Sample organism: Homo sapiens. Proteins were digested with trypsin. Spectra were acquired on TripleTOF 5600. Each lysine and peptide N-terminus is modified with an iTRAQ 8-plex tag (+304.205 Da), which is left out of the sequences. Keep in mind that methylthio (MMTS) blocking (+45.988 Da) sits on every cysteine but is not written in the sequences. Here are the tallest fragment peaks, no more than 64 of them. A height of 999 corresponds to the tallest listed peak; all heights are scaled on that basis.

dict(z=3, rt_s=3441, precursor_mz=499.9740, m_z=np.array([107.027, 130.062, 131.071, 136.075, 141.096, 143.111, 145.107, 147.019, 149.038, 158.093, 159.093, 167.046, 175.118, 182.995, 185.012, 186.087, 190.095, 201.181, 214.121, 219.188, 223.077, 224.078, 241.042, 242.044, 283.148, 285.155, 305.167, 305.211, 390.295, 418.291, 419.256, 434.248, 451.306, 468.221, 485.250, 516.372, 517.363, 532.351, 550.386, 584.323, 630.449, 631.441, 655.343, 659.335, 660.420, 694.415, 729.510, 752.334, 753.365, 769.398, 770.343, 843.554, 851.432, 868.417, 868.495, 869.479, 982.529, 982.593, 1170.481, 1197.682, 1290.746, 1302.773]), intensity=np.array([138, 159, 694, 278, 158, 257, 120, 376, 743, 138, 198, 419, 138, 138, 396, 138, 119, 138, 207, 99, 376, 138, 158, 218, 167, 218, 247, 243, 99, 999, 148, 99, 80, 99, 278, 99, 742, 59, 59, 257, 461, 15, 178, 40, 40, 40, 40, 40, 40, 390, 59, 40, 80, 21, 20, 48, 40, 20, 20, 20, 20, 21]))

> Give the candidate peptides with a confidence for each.
LVLVNAVYFR
Probability correct: 99%

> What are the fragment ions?
136.075 Imm-Y
158.093 y1-NH3
175.118 y1
285.155 internal VNA
305.167 y2-NH3
305.211 intact tag
390.295 a1
418.291 b1
468.221 y3-NH3
485.250 y3
517.363 b2
584.323 y4
630.449 b3
729.510 b4
769.398 y6
843.554 b5
851.432 y7-NH3